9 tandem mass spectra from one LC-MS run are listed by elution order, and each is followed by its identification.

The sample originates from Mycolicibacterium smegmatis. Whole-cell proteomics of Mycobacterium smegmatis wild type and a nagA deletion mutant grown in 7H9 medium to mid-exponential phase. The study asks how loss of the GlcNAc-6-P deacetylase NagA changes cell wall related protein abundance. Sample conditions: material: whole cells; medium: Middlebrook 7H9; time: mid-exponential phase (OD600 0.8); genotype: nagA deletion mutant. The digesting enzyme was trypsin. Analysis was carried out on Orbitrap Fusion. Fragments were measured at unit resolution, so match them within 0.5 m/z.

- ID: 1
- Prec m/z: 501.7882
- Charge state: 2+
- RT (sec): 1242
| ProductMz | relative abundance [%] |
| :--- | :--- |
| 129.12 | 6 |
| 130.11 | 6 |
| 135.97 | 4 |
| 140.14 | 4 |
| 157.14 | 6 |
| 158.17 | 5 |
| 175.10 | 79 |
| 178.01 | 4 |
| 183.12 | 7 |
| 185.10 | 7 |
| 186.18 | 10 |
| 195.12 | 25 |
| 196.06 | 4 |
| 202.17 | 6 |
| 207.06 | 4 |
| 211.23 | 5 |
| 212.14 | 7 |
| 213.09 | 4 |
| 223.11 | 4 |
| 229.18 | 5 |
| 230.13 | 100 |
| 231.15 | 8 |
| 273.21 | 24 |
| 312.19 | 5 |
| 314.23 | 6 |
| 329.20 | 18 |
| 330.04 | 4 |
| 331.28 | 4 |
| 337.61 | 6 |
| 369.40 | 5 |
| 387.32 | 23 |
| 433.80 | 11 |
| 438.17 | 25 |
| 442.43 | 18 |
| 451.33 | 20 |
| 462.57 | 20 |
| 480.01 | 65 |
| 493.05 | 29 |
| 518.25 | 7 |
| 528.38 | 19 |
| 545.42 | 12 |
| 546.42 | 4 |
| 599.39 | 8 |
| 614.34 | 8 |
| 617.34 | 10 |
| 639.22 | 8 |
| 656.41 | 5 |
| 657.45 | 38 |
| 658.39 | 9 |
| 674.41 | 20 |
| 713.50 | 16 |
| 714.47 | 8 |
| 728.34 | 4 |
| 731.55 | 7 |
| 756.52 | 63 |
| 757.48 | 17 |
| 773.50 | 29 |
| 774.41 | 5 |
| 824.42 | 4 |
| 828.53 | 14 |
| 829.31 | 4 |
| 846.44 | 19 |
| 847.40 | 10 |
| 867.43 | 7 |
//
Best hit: TQVETLRR
Posterior probability: 99%
Error: +0.1 ppm
Bonds covered: 6 of 7
Order not fixed by the main ion series: T5-L6
Labelled peaks: {"175.10": "y1", "331.28": "y2", "545.42": "y4", "273.21": "y4(2+)", "674.41": "y5", "773.50": "y6", "387.32": "y6(2+)", "451.33": "y7(2+)", "230.13": "b2", "329.20": "b3", "828.53": "b7", "157.14": "y1-18", "314.23": "y2-17", "528.38": "y4-17", "656.41": "y5-18", "442.43": "y7-18(2+)", "212.14": "b2-18", "312.19": "b3-17", "202.17": "a2", "493.05": "precursor-18(2+)", "546.42": "y4 isotope", "774.41": "y6 isotope"}

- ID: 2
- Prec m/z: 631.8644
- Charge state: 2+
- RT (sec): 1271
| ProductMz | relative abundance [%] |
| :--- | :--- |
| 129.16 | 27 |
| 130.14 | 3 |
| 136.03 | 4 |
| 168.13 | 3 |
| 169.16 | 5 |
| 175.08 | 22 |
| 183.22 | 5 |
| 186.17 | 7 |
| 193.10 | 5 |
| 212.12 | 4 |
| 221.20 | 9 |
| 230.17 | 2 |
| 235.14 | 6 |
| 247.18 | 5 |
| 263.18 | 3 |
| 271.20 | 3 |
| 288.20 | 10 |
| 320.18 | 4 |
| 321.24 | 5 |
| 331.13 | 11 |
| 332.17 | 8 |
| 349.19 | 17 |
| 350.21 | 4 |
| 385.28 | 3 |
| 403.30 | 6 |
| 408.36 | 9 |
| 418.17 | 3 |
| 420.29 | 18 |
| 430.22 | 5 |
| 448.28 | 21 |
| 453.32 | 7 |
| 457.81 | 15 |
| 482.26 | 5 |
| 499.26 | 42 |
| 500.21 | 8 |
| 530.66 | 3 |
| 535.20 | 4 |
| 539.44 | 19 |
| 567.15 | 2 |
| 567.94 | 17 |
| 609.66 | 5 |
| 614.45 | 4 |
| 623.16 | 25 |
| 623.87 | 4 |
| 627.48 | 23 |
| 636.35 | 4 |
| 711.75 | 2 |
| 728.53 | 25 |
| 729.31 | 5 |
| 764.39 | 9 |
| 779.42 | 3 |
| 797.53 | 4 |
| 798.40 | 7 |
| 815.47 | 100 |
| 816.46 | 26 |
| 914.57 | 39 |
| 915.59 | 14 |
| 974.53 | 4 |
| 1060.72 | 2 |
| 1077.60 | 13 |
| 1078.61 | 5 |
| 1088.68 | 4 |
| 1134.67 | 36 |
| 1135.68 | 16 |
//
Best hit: KGYVSTKPNIR
Posterior probability: 99%
Error: -0.0 ppm
Bonds covered: 9 of 10
Order not fixed by the main ion series: P8-N9
Labelled peaks: {"175.08": "y1", "288.20": "y2", "499.26": "y4", "627.48": "y5", "728.53": "y6", "815.47": "y7", "408.36": "y7(2+)", "914.57": "y8", "457.81": "y8(2+)", "1077.60": "y9", "539.44": "y9(2+)", "1134.67": "y10", "567.94": "y10(2+)", "186.17": "b2", "349.19": "b3", "448.28": "b4", "535.20": "b5", "636.35": "b6", "764.39": "b7", "1088.68": "b10", "271.20": "y2-17", "385.28": "y3-17", "482.26": "y4-17", "797.53": "y7-18", "798.40": "y7-17", "168.13": "b2-18", "169.16": "b2-17", "331.13": "b3-18", "430.22": "b4-18", "321.24": "a3", "420.29": "a4", "623.16": "precursor-18(2+)", "136.03": "imm Y", "350.21": "b3 isotope", "500.21": "y4 isotope", "816.46": "y7 isotope", "915.59": "y8 isotope", "1078.61": "y9 isotope", "1135.68": "y10 isotope"}

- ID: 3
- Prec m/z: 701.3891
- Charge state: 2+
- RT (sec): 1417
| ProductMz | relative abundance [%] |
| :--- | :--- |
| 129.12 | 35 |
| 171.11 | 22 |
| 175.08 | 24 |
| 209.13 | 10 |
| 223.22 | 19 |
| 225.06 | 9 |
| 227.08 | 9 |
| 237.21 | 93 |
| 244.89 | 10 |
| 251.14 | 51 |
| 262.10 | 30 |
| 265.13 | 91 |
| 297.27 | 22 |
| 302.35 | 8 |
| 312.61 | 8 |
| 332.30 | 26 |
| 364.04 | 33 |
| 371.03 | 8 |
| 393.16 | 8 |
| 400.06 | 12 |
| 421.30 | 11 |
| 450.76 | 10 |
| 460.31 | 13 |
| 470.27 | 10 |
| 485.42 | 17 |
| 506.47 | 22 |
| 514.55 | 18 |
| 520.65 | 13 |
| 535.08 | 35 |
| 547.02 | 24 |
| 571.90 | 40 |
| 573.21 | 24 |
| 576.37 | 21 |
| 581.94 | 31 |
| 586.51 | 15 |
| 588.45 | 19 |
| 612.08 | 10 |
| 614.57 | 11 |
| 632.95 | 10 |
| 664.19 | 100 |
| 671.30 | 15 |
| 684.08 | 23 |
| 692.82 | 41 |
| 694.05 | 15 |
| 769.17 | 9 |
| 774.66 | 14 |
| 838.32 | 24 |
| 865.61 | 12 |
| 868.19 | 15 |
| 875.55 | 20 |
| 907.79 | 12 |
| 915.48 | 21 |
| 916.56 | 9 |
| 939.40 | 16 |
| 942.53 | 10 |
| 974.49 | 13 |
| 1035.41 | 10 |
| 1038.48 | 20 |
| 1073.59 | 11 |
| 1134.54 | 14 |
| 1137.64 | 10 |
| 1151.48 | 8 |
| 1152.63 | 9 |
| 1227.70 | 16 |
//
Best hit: HLVAVLGHDRER
Posterior probability: 99%
Error: -0.0 ppm
Bonds covered: 6 of 11
Order not fixed by the main ion series: V3-A4, V5-L6, G7-D9, R10-E11
Labelled peaks: {"175.08": "y1", "460.31": "y3", "769.17": "y6", "1151.48": "y10", "576.37": "y10(2+)", "632.95": "y11(2+)", "251.14": "b2", "421.30": "b4", "942.53": "b9", "1227.70": "b11", "1134.54": "y10-17", "332.30": "b3-18", "223.22": "a2", "393.16": "a4", "692.82": "precursor-18(2+)"}

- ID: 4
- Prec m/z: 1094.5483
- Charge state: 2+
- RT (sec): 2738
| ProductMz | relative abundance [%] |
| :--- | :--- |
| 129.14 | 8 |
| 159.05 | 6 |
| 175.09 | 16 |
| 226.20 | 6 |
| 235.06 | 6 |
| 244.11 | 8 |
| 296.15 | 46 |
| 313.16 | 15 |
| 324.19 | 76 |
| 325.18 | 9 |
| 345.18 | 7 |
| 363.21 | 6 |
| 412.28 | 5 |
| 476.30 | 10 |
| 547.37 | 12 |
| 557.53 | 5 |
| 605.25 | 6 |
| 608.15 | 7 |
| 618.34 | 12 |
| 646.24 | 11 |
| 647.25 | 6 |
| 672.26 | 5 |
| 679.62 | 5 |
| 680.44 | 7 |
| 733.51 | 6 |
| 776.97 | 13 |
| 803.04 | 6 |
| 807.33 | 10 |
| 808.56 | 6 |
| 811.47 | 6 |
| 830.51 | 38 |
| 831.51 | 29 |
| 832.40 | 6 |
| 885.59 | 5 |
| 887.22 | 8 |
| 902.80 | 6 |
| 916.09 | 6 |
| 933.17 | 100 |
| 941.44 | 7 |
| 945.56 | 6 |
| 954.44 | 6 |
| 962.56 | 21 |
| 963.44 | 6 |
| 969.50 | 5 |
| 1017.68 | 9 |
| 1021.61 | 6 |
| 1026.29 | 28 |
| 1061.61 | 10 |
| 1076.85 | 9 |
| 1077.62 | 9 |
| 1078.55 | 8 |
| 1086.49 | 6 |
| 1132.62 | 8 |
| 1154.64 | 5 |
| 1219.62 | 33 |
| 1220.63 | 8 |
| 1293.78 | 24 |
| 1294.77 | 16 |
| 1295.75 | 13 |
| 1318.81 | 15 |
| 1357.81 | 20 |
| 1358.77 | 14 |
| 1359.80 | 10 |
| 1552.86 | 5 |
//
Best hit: HWPQSPHVSAVNSGVESLTR
Posterior probability: 99%
Error: -0.0 ppm
Bonds covered: 12 of 19
Order not fixed by the main ion series: P3-S5, N12-V15, S17-T19
Labelled peaks: {"175.09": "y1", "476.30": "y4", "605.25": "y5", "962.56": "y9", "1061.61": "y10", "1132.62": "y11", "1219.62": "y12", "1318.81": "y13", "1552.86": "y15", "776.97": "y15(2+)", "933.17": "y18(2+)", "1026.29": "y19(2+)", "324.19": "b2", "733.51": "b6", "969.50": "b8", "830.51": "y8-18", "945.56": "y9-17", "811.47": "y16-18(2+)", "618.34": "b5-18", "296.15": "a2", "941.44": "a8", "159.05": "imm W", "963.44": "y9 isotope", "1220.63": "y12 isotope"}

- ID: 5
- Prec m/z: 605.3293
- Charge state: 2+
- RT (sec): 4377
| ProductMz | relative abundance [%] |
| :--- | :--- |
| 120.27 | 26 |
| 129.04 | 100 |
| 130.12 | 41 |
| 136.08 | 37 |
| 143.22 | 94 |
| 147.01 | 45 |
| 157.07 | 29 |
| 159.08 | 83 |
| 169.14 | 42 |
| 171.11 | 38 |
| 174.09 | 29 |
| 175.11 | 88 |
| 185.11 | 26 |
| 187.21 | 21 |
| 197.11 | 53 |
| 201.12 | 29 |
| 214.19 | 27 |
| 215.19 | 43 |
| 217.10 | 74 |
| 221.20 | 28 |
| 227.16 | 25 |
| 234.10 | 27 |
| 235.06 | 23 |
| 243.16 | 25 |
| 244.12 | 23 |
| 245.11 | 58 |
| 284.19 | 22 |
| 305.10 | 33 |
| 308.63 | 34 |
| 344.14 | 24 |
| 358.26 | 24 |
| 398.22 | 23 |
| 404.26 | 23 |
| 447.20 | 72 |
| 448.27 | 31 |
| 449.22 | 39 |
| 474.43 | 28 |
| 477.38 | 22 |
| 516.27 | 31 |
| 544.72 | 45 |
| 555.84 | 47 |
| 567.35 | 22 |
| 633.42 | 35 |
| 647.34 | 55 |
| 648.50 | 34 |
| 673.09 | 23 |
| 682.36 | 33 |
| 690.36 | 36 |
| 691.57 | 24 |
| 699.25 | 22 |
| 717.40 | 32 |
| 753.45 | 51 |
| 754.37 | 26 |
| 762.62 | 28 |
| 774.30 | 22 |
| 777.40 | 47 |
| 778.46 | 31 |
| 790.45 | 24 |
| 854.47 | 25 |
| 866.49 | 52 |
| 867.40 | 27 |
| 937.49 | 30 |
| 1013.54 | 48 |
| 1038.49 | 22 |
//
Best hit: VPFLADYVASK
Posterior probability: 99%
Error: -0.1 ppm
Bonds covered: 10 of 10
Order not fixed by the main ion series: none
Labelled peaks: {"147.01": "y1", "234.10": "y2", "305.10": "y3", "404.26": "y4", "567.35": "y5", "284.19": "y5(2+)", "682.36": "y6", "753.45": "y7", "866.49": "y8", "1013.54": "y9", "555.84": "y10(2+)", "197.11": "b2", "344.14": "b3", "169.14": "a2", "136.08": "imm Y", "754.37": "y7 isotope", "867.40": "y8 isotope"}

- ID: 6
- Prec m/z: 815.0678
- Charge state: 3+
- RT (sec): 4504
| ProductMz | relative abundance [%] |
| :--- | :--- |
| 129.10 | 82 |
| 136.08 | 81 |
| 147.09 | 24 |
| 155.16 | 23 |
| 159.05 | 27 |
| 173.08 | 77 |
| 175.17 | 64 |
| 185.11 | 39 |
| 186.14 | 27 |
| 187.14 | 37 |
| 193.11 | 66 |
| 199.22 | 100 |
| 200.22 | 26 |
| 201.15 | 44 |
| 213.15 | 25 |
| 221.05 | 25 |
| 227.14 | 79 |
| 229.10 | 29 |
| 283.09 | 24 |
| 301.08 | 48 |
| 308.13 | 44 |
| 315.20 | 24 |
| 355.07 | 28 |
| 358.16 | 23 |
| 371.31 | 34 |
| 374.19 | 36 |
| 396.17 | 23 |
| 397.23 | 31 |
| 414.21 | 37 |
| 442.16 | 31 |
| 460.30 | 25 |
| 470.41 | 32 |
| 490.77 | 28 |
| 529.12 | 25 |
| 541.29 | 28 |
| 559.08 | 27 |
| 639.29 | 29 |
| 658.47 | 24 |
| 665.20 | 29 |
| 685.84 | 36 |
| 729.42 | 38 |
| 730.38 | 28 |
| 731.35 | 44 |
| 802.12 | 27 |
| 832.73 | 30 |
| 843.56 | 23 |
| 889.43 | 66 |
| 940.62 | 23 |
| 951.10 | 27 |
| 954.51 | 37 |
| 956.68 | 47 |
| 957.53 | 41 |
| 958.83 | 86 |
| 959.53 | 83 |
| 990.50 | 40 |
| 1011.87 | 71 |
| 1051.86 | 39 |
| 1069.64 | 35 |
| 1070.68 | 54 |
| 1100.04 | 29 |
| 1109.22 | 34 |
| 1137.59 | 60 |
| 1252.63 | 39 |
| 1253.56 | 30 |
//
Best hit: LLDGQPEFYKDFTGTGNSLNAR
Posterior probability: 90%
Error: +0.0 ppm
Bonds covered: 9 of 21
Order not fixed by the main ion series: G4-Q5, P6-K10, G14-T15, G16-A21
Labelled peaks: {"175.17": "y1", "731.35": "y7", "889.43": "y9", "990.50": "y10", "1137.59": "y11", "1252.63": "y12", "958.83": "y17(2+)", "1051.86": "y19(2+)", "1109.22": "y20(2+)", "227.14": "b2", "229.10": "y2-17", "199.22": "a2", "136.08": "imm Y", "1253.56": "y12 isotope"}

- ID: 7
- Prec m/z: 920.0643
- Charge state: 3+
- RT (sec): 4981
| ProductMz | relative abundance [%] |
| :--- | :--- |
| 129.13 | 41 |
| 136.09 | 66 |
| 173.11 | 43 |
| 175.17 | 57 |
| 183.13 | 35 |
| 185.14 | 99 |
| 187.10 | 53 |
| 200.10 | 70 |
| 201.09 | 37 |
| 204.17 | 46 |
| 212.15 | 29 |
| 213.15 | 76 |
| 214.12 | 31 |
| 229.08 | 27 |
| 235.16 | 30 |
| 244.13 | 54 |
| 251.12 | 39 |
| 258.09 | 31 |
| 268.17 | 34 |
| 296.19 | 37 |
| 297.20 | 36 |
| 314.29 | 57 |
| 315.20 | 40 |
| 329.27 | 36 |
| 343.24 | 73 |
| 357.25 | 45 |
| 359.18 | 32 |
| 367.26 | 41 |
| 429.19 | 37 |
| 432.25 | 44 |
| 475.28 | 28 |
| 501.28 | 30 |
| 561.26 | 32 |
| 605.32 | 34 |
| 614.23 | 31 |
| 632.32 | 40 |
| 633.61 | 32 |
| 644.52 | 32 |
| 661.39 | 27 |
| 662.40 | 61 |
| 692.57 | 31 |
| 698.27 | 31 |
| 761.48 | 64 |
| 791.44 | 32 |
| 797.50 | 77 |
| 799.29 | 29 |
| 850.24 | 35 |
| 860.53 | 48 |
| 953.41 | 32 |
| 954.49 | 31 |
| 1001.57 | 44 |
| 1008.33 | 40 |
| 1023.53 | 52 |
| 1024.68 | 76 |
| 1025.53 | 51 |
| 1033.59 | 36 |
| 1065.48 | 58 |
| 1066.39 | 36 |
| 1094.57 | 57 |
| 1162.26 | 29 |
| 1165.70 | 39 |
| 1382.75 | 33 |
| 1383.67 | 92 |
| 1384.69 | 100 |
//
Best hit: DYSEHAM[Oxidation]SAGEEAQAAAYVEAEIDGK
Posterior probability: 99%
Error: -0.0 ppm
Bonds covered: 13 of 25
Order not fixed by the main ion series: D1-M7, S8-A9, A13-A15, I23-D24, G25-K26
Labelled peaks: {"204.17": "y2", "432.25": "y4", "561.26": "y5", "632.32": "y6", "761.48": "y7", "860.53": "y8", "1023.53": "y9", "1094.57": "y10", "1165.70": "y11", "850.24": "b7", "1008.33": "b9", "1065.48": "b10", "662.40": "b12(2+)", "797.50": "b15(2+)", "129.13": "y1-18", "614.23": "b5-18", "251.12": "a2", "136.09": "imm Y", "1066.39": "b10 isotope"}

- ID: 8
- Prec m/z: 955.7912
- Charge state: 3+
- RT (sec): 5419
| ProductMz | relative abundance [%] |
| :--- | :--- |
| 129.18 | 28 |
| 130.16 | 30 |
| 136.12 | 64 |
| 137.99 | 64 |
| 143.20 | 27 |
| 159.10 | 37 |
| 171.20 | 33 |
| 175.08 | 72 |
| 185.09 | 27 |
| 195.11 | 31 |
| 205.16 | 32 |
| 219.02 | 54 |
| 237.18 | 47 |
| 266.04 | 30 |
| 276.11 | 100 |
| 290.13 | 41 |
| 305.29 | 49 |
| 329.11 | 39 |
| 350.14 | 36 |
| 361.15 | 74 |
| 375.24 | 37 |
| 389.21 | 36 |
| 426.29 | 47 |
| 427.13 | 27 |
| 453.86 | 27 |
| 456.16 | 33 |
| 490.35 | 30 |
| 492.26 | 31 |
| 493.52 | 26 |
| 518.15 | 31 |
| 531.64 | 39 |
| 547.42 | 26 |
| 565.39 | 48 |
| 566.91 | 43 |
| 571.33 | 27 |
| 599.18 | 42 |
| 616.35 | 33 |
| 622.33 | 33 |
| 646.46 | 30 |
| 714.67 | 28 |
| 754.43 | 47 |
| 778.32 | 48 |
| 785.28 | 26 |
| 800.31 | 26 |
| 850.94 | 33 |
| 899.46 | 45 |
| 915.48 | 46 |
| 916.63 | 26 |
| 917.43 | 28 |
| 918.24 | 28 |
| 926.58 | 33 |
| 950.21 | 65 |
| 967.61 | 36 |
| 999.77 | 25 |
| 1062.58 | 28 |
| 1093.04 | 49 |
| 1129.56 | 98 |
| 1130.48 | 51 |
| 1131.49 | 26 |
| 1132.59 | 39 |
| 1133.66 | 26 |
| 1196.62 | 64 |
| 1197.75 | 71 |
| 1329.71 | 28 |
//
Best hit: GHAYAAGGDVYFDVLSLPDYGQLSGHR
Posterior probability: 99%
Error: -0.0 ppm
Bonds covered: 12 of 26
Order not fixed by the main ion series: G1-H2, Y4-A6, G7-D9, F12-L15, S16-L17, P18-Y20, G21-L23, G25-H26
Labelled peaks: {"175.08": "y1", "185.09": "y3(2+)", "456.16": "y4", "754.43": "y7", "1129.56": "y10", "1329.71": "y12", "195.11": "b2", "266.04": "b3", "571.33": "b6", "800.31": "b9", "899.46": "b10", "1062.58": "b11", "917.43": "y8 or b18(2+)", "136.12": "imm Y", "1130.48": "y10 isotope"}

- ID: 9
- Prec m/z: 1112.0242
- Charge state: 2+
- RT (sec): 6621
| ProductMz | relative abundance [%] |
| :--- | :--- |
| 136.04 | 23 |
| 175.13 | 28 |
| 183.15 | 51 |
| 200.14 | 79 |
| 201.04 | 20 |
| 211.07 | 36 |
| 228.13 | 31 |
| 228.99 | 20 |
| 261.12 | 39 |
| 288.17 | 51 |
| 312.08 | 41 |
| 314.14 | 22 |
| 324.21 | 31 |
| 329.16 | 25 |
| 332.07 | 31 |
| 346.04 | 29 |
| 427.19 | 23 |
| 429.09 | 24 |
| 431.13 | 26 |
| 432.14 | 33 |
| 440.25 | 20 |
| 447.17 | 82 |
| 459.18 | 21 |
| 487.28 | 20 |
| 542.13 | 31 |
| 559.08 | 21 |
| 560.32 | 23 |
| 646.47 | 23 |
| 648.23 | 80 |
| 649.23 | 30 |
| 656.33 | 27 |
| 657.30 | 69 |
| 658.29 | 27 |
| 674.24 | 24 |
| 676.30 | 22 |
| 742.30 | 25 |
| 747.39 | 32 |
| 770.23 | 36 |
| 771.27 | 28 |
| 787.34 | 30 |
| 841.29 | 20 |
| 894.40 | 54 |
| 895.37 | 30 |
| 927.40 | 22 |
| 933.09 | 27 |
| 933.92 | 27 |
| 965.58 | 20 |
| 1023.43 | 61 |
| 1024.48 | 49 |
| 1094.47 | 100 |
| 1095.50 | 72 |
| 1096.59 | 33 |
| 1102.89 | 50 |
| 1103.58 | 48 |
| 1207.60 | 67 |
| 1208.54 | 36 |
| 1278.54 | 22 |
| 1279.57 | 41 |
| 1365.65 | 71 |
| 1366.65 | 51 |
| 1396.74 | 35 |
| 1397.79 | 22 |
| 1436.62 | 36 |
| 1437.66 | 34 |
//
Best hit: QTVRGSRDMADSDASAGELTR
Posterior probability: 90%
Error: -0.3 ppm
Bonds covered: 4 of 20
Order not fixed by the main ion series: Q1-V3, R4-G5, S6-S15, A16-T20
Labelled peaks: {"175.13": "y1", "646.47": "y6", "841.29": "y16(2+)", "329.16": "b3", "542.13": "b5", "312.08": "b3-17", "1102.89": "precursor-18(2+)"}